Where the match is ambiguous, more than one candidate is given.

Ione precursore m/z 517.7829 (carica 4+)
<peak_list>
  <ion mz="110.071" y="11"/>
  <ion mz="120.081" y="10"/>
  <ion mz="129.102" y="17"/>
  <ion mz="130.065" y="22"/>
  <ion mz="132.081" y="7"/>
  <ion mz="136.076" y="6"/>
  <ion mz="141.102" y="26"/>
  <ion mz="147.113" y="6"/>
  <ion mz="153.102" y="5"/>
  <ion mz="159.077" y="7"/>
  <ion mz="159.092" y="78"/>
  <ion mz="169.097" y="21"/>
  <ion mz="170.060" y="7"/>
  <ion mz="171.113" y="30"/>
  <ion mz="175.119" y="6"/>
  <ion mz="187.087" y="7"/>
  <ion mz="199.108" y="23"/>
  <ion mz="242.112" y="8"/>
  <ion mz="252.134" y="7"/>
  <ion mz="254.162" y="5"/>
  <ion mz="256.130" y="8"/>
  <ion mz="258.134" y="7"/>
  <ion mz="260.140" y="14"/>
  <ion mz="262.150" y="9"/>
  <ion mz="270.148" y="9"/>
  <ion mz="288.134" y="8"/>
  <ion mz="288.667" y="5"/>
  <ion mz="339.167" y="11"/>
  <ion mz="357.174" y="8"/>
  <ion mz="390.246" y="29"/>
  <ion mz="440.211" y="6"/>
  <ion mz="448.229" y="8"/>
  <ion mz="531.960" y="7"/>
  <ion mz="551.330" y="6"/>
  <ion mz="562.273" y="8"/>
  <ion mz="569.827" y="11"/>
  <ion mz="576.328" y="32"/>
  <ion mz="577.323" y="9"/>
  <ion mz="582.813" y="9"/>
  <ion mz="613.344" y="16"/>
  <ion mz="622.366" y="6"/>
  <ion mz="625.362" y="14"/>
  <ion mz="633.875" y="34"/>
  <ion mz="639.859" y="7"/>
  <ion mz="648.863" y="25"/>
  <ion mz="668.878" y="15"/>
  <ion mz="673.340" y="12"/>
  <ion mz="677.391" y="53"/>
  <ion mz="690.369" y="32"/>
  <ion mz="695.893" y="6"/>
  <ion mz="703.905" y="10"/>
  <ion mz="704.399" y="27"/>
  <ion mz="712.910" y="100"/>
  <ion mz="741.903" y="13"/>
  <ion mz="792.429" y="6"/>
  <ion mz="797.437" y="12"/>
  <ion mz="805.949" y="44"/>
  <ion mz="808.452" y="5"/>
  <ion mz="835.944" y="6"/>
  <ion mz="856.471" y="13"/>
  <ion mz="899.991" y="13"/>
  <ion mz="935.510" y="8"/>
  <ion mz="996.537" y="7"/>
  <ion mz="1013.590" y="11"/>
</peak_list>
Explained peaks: 712.910 y12^2, 159.092 imm W, 677.391 y11^2, 805.949 y13^2, 633.875 y10^2, 690.369 y5, 576.328 y4, 171.113 a2, 390.246 y3, 704.399 y12-17^2, 141.102 int PA-28, 199.108 b2, 169.097 int PA, 129.102 y1-18, 668.878 y11-17^2, 625.362 y10-17^2, 260.140 int TW-28, 899.991 y15^2, 856.471 y14^2, 673.340 y5-17, 797.437 y13-17^2, 339.167 b4-18, 1013.590 y8, 703.905 y12-18^2, 270.148 b3, 288.134 int TW, 256.130 int PAS, 935.510 y16^2, 357.174 b4, 159.077 int AS, 252.134 b3-18, 147.113 y1, 440.211 b5-18, 254.162 int PR, 288.667 y4^2
Top hit: TPASTWASPRPLLNWSRK
Estimated confidence: very high, 99%
Modified residues: none; Theoretical neutral mass: 2067.1014 Da; Precursor mass error: +0.5 ppm; Matched intensity: 74%; Precursor neutral mass: 2067.102 Da; Residues whose order the peaks leave open: T1-P2, P9-R10, P11-L13, S16-R17

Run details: The experiment used HCD for fragmentation. These are synthetic peptides, not a digest.